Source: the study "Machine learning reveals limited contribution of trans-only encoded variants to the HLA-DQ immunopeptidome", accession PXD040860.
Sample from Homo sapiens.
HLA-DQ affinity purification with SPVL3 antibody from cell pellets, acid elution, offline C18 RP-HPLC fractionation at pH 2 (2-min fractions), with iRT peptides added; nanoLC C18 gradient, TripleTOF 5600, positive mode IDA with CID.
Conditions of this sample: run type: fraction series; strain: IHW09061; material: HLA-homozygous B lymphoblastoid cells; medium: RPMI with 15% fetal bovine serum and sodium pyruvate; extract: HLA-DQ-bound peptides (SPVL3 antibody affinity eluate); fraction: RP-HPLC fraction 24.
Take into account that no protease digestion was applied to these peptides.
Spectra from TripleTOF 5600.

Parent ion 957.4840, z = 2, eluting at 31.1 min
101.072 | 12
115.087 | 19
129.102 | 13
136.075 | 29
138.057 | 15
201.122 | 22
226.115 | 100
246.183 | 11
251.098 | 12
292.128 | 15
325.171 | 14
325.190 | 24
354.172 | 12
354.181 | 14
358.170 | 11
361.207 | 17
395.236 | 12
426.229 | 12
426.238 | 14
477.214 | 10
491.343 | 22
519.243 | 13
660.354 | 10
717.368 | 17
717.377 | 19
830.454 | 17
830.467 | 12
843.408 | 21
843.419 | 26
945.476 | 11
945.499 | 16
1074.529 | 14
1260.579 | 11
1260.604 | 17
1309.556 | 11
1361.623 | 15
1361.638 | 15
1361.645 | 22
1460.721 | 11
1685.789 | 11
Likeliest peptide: EVPQVTWEDIGGLEDVK
How sure: confident
Mods: none
Formula: C85H132N20O30
Precursor error: +6.1 ppm
Matched intensity: 29%
Backbone bonds with an ion: 10 of 16
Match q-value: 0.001
Protein match: Transitional endoplasmic reticulum ATPase (VCP, P55072)
Taxon: Homo sapiens
Neutral mass: 1912.953 Da
Order not fixed by the main ion series: E1-V2, P3-Q4, E8-D9, G12-E14, V16-K17
Peak labels:
101.072 | 12 imm. Q
115.087 | 19 ?
129.102 | 13 y(1)-H2O
136.075 | 29 ?
138.057 | 15 ?
201.122 | 22 a(2)
226.115 | 100 ?
246.183 | 11 y(2)
251.098 | 12 ?
292.128 | 15 ?
325.171 | 14 ?
325.190 | 24 ?
354.172 | 12 ?
354.181 | 14 ?
358.170 | 11 ?
361.207 | 17 y(3)
395.236 | 12 ?
426.229 | 12 ?
426.238 | 14 ?
477.214 | 10 ?
491.343 | 22 ?
519.243 | 13 ?
660.354 | 10 y(6)
717.368 | 17 ?
717.377 | 19 y(7)
830.454 | 17 ?
830.467 | 12 y(8)
843.408 | 21 ?
843.419 | 26 y(15)++
945.476 | 11 ?
945.499 | 16 ?
1074.529 | 14 y(10)
1260.579 | 11 ?
1260.604 | 17 y(11)
1309.556 | 11 ?
1361.623 | 15 ?
1361.638 | 15 ?
1361.645 | 22 y(12)
1460.721 | 11 y(13)
1685.789 | 11 ?